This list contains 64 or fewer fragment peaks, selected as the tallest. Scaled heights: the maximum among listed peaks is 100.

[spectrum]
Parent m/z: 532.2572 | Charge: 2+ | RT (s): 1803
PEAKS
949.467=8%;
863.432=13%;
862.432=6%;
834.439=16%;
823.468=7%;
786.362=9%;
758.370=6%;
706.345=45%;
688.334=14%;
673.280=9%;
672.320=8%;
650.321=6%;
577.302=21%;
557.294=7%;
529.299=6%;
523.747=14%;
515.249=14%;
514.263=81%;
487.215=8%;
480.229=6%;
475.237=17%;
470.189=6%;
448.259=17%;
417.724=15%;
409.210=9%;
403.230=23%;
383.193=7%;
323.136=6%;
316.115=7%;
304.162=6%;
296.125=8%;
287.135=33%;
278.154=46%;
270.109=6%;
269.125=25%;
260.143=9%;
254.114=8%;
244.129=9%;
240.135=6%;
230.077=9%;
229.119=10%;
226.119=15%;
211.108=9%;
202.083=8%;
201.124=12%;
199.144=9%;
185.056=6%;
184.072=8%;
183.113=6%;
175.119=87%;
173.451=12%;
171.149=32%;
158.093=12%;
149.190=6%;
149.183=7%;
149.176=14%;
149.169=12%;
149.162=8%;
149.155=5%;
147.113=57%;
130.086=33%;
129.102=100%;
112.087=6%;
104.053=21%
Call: NDKEEGIMK [firm, 99%]
Calculated mass: 1062.5016 Da
Mass error: -1.6 ppm
Intensity explained: 47%
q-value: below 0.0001
Species: Fusobacterium nucleatum
Measured neutral mass: 1062.500 Da
Order not fixed by the main ion series: none
Assignments: 104.053 imm M | 129.102 y1-H2O | 130.086 y1-NH3 | 147.113 y1 | 202.083 a2 | 230.077 b2 | 260.143 y2-H2O | 278.154 y2 | 316.115 int(EEG) | 409.210 y7-NH3²⁺ | 417.724 y7²⁺ | 448.259 y4 | 470.189 b4-NH3 | 475.237 y8²⁺ | 487.215 b4 | 523.747 p-NH3²⁺ | 577.302 y5 | 673.280 b6 | 688.334 y6-H2O | 706.345 y6 | 758.370 a7 | 786.362 b7 | 834.439 y7 | 949.467 y8

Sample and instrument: The sample analysed here came from Fusobacterium nucleatum subsp. nucleatum ATCC 23726. Experimental condition: strain: ATCC 23726; material: cells; genome: NZ_CP028109.1. Enzyme: trypsin. Instrument = Orbitrap Fusion; fragmentation = HCD.